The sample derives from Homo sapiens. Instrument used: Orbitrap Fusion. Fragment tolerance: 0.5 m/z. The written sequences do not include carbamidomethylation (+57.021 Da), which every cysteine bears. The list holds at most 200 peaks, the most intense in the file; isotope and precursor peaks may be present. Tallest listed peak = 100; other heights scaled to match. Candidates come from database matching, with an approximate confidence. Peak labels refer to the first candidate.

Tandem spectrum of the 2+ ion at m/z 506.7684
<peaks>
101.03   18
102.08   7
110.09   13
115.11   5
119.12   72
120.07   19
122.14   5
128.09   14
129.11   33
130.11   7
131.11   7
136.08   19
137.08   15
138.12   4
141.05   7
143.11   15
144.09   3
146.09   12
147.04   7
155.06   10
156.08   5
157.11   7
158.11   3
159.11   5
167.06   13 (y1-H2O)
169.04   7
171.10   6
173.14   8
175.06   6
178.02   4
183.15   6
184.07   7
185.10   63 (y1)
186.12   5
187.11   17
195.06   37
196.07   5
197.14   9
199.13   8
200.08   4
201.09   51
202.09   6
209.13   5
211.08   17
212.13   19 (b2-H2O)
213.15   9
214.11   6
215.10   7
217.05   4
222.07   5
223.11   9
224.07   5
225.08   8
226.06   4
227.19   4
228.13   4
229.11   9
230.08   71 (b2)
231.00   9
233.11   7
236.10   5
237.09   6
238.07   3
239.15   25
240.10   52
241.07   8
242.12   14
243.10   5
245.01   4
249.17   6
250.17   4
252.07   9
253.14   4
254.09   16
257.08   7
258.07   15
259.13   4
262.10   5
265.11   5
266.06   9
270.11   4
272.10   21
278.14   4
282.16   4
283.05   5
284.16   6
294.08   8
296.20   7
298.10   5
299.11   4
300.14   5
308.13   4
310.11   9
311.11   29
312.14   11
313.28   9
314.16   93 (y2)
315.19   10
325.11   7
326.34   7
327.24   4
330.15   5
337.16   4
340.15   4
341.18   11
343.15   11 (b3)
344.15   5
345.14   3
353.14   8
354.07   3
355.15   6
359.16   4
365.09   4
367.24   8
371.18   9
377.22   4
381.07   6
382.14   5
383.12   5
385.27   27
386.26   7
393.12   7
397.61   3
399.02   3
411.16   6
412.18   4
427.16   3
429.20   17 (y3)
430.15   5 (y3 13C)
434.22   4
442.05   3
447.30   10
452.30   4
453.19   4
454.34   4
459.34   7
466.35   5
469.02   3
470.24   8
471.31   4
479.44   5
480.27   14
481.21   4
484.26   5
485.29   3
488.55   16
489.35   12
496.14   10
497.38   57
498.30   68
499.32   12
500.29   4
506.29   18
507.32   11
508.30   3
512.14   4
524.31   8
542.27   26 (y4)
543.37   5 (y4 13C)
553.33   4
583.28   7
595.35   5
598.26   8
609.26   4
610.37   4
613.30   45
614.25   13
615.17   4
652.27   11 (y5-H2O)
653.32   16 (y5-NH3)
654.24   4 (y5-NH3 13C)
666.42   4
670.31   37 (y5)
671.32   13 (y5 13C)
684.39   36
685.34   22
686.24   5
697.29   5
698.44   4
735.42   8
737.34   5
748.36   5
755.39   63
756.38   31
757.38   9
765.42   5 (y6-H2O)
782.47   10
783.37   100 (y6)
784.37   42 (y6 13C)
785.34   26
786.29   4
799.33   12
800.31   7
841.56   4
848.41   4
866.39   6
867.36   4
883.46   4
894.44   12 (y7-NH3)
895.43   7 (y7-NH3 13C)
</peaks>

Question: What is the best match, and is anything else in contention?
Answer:
1. TQLQLDER[Label:13C(6)15N(4)]	0.99

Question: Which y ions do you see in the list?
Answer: y1, y2, y3, y4, y5 and y6.

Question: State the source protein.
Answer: Tricarboxylate transport protein, mitochondrial (SLC25A1, P53007), residues 51 to 58.

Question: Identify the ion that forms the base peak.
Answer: The signal at m/z 783.37 corresponds to y6, namely the last 6 residues (LQLDER), charge 1+.

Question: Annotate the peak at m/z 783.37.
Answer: m/z 783.37 = y6; the last 6 residues (LQLDER), charge 1+.